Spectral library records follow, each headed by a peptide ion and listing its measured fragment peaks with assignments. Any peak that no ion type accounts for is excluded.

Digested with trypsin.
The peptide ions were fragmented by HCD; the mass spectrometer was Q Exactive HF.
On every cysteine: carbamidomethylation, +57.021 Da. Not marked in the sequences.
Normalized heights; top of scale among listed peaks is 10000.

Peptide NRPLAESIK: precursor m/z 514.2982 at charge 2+
<pre>
101.108(166) Imm-K
102.055(952) Imm-E
112.088(237) Imm-R-NH3
129.102(4944) y1-H2O
130.086(5954) y1-NH3
147.113(10000) y1
183.149(637) internal-PL-CO
199.071(444) internal-ES-H2O
211.145(253) internal-PL
217.081(249) internal-ES
242.187(275) y2-H2O
254.125(2137) b2-NH3
260.196(1472) y2
271.151(2212) b2
276.667(268) b5 2+
282.182(180) internal-PLA
341.186(865) b6 2+
347.228(1803) y3
375.699(584) b7-H2O 2+
379.227(329) y7 2+
384.702(732) b7 2+
411.224(466) internal-PLAE
453.292(195) a4
476.273(287) y4
481.290(810) b4
505.295(855) p-H2O 2+
505.788(1562) p-NH3 2+
524.328(434) a5
547.307(388) y5
552.324(1514) b5
653.373(828) a6
681.368(3774) b6
740.406(1608) y7-NH3
750.387(2465) b7-H2O
757.449(1438) y7
768.400(6897) b7
853.487(4598) a8
863.459(256) b8-H2O
881.484(3085) b8
</pre>
Estimated confidence: very strong

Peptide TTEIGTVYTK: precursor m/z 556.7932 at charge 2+
<pre>
102.055(2925) Imm-E
129.103(3531) y1-H2O
130.086(9746) y1-NH3
131.082(814) internal-GT-CO
136.076(1794) Imm-Y
141.066(1373) internal-GT-H2O
143.118(1230) internal-IG-CO
147.113(5142) y1
159.076(1197) internal-GT
171.113(1291) internal-IG
175.108(8705) a2
185.092(10000) b2-H2O
203.103(5371) b2
213.087(660) internal-TE-H2O
230.149(706) y2-H2O
231.097(2150) internal-TE
237.123(696) internal-YT-CO
240.134(1568) internal-GTV-H2O
248.160(2983) y2
258.147(1190) internal-GTV
265.118(686) internal-YT
314.135(4978) b3-H2O
332.147(2683) b3
393.212(786) y3-H2O
411.223(4955) y3
421.210(682) internal-GTVY
510.292(1567) y4
668.361(6703) y6
781.443(3570) y7
892.476(1456) y8-H2O
910.490(4517) y8
</pre>
Estimated confidence: very strong

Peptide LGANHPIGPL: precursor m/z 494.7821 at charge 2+
<pre>
110.072(2183) Imm-H
143.118(2302) a2
171.113(4263) b2
229.154(10000) y2
242.150(791) b3
268.166(1459) y3-H2O
286.176(5346) y3
323.145(804) internal-ANH
380.168(2529) internal-GANH
562.310(1009) a6
590.306(3198) b6
675.392(1418) a7
703.389(1887) b7
732.413(1043) a8
743.382(1077) b8-NH3
747.411(750) y7
760.408(5855) b8
818.449(1721) y8
875.473(5271) y9
</pre>
Estimated confidence: very strong

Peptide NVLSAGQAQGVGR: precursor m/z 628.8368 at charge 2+
<pre>
159.075(951) internal-SA
175.119(1561) y1
186.123(10000) a2
214.119(6548) b2
327.202(1642) b3
388.231(1583) y4
570.300(1006) y6-NH3
772.392(2111) y8
843.433(2856) y9
930.472(6338) y10
1043.552(6562) y11
</pre>
Estimated confidence: very strong